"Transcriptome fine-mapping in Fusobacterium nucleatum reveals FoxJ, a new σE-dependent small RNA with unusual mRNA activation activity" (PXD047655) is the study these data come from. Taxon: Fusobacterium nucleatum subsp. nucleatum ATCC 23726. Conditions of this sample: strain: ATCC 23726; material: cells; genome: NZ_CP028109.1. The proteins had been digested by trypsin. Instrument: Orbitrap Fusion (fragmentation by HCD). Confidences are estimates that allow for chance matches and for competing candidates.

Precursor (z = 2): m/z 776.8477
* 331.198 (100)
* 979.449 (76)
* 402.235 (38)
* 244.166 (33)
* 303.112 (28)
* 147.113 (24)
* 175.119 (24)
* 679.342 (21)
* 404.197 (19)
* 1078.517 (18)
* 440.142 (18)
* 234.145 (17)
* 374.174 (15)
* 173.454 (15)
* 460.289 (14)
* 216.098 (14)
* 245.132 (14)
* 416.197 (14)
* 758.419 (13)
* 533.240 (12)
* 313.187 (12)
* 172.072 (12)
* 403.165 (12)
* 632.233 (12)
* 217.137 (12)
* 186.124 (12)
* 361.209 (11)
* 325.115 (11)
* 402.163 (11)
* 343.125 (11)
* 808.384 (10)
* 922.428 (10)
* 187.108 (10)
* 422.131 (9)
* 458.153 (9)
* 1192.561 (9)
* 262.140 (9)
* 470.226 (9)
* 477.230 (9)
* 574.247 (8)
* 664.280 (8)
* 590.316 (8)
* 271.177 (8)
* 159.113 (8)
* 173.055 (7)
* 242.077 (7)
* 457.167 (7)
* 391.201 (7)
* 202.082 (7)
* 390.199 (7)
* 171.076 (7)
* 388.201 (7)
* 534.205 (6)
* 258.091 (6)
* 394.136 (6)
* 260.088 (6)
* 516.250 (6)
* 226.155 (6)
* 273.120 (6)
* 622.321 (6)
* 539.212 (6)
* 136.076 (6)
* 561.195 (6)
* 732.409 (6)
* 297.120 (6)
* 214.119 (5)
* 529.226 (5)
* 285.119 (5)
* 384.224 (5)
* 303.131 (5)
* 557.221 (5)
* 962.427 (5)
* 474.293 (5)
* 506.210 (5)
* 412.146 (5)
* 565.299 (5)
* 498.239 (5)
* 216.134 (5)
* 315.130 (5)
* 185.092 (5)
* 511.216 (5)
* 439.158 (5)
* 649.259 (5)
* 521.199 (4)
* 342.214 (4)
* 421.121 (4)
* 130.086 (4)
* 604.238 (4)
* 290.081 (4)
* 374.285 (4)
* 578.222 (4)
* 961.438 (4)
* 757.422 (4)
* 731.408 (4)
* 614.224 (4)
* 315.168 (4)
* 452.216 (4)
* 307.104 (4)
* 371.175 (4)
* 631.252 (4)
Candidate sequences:
  GDSTNVGNEGGYAPSK, probability 99%
Modified residues: none; Elemental formula: C63H97N19O27; Calculated mass: 1551.6801 Da; Precursor mass error: +0.5 ppm; Bonds covered: 14 of 15; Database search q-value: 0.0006; Neutral mass: 1551.681 Da
Annotated peaks: 147.113 y1+, 234.145 y2+, 331.198 y3+, 402.235 y4+, 565.299 y5+, 622.321 y6+, 679.342 y7+, 808.384 y8+, 922.428 y9+, 979.449 y10+, 1078.517 y11+, 1192.561 y12+, 173.055 b2+, 260.088 b3+, 574.247 b6+, 130.086 y1-NH3+, 216.134 y2-H2O+, 313.187 y3-H2O+, 384.224 y4-H2O+, 961.438 y10-H2O+, 962.427 y10-NH3+, 242.077 b3-H2O+, 343.125 b4-H2O+, 457.167 b5-H2O+, 458.153 b5-NH3+, 557.221 b6-NH3+, 172.072 int. GN, 185.092 int. PS, 186.124 int. NV-CO, 214.119 int. NV, 216.098 int. TN, 285.119 int. STN-H2O, 303.131 int. STN, 315.168 int. TNV, 136.076 immonium Y